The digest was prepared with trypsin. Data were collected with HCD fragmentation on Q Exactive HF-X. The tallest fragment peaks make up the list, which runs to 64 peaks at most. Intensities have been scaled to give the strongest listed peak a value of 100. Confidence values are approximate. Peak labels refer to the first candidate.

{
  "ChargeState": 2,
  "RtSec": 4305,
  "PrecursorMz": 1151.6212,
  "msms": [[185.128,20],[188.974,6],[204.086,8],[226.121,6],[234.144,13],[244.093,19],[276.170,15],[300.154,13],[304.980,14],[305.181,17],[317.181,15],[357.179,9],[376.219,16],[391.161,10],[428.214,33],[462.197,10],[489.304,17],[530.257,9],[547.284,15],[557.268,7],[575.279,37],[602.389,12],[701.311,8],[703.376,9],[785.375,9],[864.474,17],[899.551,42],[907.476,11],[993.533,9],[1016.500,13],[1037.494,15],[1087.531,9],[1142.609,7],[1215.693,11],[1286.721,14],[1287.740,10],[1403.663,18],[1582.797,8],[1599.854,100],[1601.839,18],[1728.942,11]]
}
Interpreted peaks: 185.128 is b2 | 234.144 is y2 | 244.093 is internal DQ | 276.170 is internal FK | 300.154 is b3 | 305.181 is y3 | 376.219 is y4 | 391.161 is internal DQF | 428.214 is b4 | 489.304 is y5 | 547.284 is a5 | 557.268 is b5-18 | 575.279 is b5 | 602.389 is y6 | 703.376 is b6 | 785.375 is b15-18^2 | 864.474 is y17^2 | 899.551 is y9 | 907.476 is b17^2 | 993.533 is y19-17^2 | 1016.500 is b9 | 1087.531 is b10 | 1142.609 is precursor-18^2 | 1215.693 is y12 | 1286.721 is y13 | 1403.663 is b13 | 1599.854 is y16
Ranking:
#1 AIDQFKPTDATTNPSLLLAASK, 0.99
PTMs: none
Theoretical neutral mass: 2301.2216 Da
Mass error: +2.7 ppm
Share of listed intensity explained: 78%
Bonds covered: 13 of 21
Measured neutral mass: 2301.228 Da
Order not shown by the fragments: A1-I2, P7-D9, T11-N13, P14-L16, S21-K22